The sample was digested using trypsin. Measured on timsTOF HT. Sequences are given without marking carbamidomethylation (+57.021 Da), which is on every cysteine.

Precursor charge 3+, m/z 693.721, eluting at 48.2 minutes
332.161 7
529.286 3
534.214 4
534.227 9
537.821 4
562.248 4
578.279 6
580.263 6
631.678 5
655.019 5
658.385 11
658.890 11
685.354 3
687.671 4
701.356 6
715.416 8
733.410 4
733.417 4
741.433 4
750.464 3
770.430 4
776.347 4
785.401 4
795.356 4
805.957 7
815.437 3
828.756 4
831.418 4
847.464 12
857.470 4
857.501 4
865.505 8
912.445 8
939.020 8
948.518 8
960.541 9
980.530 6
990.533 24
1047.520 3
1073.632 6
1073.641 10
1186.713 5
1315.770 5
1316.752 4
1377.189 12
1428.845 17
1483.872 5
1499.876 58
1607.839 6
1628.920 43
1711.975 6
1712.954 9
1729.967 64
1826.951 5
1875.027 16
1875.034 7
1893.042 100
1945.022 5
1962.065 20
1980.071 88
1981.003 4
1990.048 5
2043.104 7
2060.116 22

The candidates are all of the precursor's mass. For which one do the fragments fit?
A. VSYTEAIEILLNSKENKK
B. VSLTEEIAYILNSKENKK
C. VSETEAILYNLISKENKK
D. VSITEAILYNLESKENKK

VSYTEAIEILLNSKENKK, choice A. Matched b and y ions per candidate: 15 for A, 7 for B, 5 for C and 4 for D.

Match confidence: high
Marked peaks: [(733.417, "y6"), (847.464, "y7 +N"), (960.541, "y8 +L"), (1073.632, "y9 +L"), (1186.713, "y10 +I"), (1315.770, "y11 +E"), (658.385, "y11^2"), (1428.845, "y12 +I"), (1499.876, "y13 +A"), (1628.920, "y14 +E"), (1729.967, "y15 +T"), (1893.042, "y16 +Y"), (1980.071, "y17 +S"), (990.533, "y17^2"), (580.263, "b5"), (715.416, "y6-18"), (741.433, "y13-18^2"), (805.957, "y14-18^2"), (1711.975, "y15-18"), (1712.954, "y15-17"), (1875.027, "y16-18"), (1962.065, "y17-18"), (332.161, "b3-18"), (562.248, "b5-18"), (658.890, "y11^2+i")]